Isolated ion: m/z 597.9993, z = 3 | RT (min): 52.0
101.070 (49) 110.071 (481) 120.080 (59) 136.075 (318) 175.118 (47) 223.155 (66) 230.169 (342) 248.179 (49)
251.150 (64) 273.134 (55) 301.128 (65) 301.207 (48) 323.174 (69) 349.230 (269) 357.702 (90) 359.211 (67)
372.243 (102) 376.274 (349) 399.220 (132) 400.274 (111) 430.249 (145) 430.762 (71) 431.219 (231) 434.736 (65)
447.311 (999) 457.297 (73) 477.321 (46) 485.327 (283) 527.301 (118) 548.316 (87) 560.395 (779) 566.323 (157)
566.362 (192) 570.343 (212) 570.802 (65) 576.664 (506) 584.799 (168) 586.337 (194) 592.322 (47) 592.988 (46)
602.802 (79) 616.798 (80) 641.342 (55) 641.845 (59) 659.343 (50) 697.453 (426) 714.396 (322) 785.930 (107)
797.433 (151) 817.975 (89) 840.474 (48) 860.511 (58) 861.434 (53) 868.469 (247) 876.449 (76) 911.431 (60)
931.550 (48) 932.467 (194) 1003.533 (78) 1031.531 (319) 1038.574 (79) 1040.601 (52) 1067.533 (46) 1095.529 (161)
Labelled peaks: 101.070 immonium Q, 110.071 immonium H, 136.075 immonium Y, 223.155 int HL-CO, 230.169 intact tag, 251.150 int HL, 273.134 int YH-CO, 301.128 int YH, 349.230 y4 2+, 376.274 y1, 400.274 b2, 430.762 y5 2+, 447.311 y2, 457.297 b3, 560.395 y3, 576.664 precursor-CH4SO 3+, 586.337 b4, 592.322 precursor-NH3 3+, 616.798 b9 2+, 659.343 y9-H2O 2+, 697.453 y4, 714.396 b5, 797.433 b6-CH4SO, 860.511 y5, 861.434 b6, 868.469 b7-CH4SO, 931.550 y6, 932.467 b7, 1031.531 b8-CH4SO, 1067.533 a8, 1095.529 b8
Proposed sequence: [TMT6plex]-GIGEQM[Oxidation]AYHLAK[TMT6plex]
Conf.: confident, 99%
Modified residues: a TMT 6/10/11-plex tag on the N-terminus, oxidation on M6 and a TMT 6/10/11-plex tag on K12 | Elemental formula: C74[13C]8H132N18[15N]2O22S | Monoisotopic mass: 1790.9755 Da | Mass error: +0.3 ppm | Intensity explained: 68% | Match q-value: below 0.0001 | Observed mass: 1790.976 Da

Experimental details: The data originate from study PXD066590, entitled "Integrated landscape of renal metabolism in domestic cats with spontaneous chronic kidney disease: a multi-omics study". The material is from Felis catus. Recorded for this sample: material: kidney cortex. Proteolysis: trypsin. For these measurements the instrument was Orbitrap Fusion Lumos.